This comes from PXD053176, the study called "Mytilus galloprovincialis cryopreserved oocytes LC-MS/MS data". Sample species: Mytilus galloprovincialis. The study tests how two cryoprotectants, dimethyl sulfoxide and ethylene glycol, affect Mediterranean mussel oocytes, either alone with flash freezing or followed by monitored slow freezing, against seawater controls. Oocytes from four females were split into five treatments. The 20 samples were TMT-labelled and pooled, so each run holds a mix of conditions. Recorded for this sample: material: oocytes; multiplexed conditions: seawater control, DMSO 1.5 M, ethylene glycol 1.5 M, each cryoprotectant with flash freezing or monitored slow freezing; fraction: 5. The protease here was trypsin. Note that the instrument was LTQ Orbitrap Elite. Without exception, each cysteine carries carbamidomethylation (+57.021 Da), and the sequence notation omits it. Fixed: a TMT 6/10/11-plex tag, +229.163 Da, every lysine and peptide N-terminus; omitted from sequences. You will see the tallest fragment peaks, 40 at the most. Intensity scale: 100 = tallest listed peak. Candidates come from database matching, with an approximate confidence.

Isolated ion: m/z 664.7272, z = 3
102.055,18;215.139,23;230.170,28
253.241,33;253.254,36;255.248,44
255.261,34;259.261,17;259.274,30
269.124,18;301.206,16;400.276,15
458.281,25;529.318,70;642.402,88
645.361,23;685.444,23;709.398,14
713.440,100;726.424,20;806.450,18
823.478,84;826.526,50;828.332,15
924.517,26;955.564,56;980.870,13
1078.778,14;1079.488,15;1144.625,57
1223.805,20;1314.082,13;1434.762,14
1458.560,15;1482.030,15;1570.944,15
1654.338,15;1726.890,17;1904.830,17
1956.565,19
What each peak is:
713.440  b5
642.402  b4
823.478  y8
529.318  b3
955.564  b7
826.526  b6
230.170  tag ion
924.517  y9
215.139  internal-IT
685.444  a5
726.424  y7
269.124  internal-PNG
806.450  y8-17
102.055  imm. E
301.206  b1
400.276  b2
709.398  y7-17
Top hit: AVELALEITPNGPVALR - confident
Mods: only the fixed ones | Theoretical neutral mass: 1991.1618 Da | Intensity explained: 56% | Backbone bonds with an ion: 10 of 16 | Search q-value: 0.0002 | Observed mass: 1991.160 Da